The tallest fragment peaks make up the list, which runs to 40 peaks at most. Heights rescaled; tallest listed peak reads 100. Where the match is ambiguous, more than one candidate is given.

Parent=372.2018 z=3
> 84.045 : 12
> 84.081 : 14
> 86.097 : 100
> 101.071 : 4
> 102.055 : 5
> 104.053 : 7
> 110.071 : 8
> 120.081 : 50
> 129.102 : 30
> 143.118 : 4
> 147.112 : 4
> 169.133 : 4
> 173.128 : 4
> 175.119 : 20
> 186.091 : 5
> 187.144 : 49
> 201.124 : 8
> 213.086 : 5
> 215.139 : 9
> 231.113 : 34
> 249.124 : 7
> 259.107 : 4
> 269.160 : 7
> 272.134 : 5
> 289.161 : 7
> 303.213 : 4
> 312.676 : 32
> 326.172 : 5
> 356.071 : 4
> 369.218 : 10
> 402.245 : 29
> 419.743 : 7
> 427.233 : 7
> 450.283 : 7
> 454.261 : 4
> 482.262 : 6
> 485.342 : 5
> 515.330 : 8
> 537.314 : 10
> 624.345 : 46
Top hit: EFTISSFKR
Est. probability: 0.99
Formula: C51H79N13O15
Observed mass: 1113.584 Da
Residues whose order the peaks leave open: E1-F2
Ions assigned: {"84.045": "immonium E-H2O", "84.081": "immonium K-NH3", "86.097": "immonium L/I", "102.055": "a1", "120.081": "immonium F", "173.128": "int IS-CO", "175.119": "y1", "187.144": "int TI-CO", "201.124": "int IS", "215.139": "int TI", "249.124": "a2", "259.107": "b2-H2O", "269.160": "y4²⁺", "303.213": "y2", "312.676": "y5²⁺", "369.218": "y6²⁺", "419.743": "y7²⁺", "450.283": "y3", "537.314": "y4", "624.345": "y5"}

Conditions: This one is from Maribacter sp. MAR_2009_72. Sample conditions: strain: MAR_2009_72 (DSM 29384); material: cells; medium: HaHa_100V with 0.3 g/L casamino acids; treatment: galactose; dose: 2 g/L; time: harvest at OD600 0.25. Proteins were cut into peptides with trypsin. Fragment spectra were generated by HCD and measured on Q Exactive HF.